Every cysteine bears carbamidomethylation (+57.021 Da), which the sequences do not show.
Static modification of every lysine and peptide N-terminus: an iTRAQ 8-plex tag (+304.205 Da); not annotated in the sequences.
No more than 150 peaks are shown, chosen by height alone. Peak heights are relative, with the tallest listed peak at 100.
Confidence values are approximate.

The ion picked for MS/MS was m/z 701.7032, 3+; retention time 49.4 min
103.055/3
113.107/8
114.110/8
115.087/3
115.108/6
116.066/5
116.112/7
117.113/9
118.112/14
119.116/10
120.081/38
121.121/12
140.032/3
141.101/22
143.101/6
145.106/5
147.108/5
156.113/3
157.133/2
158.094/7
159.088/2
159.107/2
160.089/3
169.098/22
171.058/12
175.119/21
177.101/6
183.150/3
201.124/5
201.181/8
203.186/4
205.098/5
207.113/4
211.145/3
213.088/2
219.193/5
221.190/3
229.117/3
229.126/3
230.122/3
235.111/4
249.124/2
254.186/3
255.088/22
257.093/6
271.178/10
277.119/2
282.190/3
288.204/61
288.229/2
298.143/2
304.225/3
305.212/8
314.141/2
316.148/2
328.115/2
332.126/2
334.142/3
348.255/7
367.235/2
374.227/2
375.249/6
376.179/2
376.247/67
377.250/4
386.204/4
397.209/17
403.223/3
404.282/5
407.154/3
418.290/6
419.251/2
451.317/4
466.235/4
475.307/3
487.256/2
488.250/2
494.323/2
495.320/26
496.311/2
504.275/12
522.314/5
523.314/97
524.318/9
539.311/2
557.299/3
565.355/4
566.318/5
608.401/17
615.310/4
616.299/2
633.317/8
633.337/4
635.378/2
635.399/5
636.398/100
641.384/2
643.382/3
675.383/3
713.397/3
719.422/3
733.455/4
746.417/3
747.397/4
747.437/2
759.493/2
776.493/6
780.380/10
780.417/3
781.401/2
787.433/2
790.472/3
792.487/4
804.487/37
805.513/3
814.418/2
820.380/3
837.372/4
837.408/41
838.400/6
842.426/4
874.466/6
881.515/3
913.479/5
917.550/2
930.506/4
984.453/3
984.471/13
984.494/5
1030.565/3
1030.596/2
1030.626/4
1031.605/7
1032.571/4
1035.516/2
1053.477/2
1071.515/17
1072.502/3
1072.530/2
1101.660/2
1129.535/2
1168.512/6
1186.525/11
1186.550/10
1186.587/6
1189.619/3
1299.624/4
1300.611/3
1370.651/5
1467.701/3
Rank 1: AFIPAIDSFGFETDLR
Reliability: 0.99
Other possibilities: none close
Mods: only the fixed ones | Matched intensity: 66% | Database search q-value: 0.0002 | Stretches of unproven order: none
Assignments: reporter ion (113.107), reporter ion (114.110), reporter ion (115.108), reporter ion (116.112), reporter ion (117.113), reporter ion (118.112), reporter ion (119.116), reporter ion (121.121), int. PA-CO (141.101), y1-NH3 (158.094), int. PA (169.098), y1 (175.119), int. FG-CO (177.101), int. ID-CO (201.124), int. FG (205.098), int. ID (229.117), int. FE-CO (249.124), y2-NH3 (271.178), int. FE (277.119), y2 (288.204), whole tag (305.212), int. IDS (316.148), a1 (348.255), b1 (376.247), b1 13C (377.250), y3-NH3 (386.204), int. PAID (397.209), y3 (403.223), int. DSFG (407.154), y4-NH3 (487.256), a2 (495.320), y4 (504.275), b2 (523.314), b2 13C (524.318), a3 (608.401), y5-H2O (615.310), y5-NH3 (616.299), y5 (633.317), b3 (636.398), b4 (733.455), a5 (776.493), y6 (780.380), b5 (804.487), y7-NH3 (820.380), y7 (837.408), y8 (984.471), y9-H2O (1053.477), y9 (1071.515), y10-H2O (1168.512), y10 (1186.525), y11 (1299.624), y12 (1370.651), y13 (1467.701)

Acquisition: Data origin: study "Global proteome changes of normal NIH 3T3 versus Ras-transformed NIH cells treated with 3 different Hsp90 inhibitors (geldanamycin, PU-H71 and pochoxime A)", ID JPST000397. The origin of the sample is Mus musculus. Sample conditions: material: cultured fibroblast cells; time: 24 h treatment; medium: DMEM with 10% fetal bovine serum; mixed in run: normal NIH-3T3 and Ras-transformed NIH-3T3 cells treated with vehicle (DMSO), geldanamycin, PU-H71 or pochoxime A. Peptides were generated by digestion with trypsin. Instrument: TripleTOF 5600.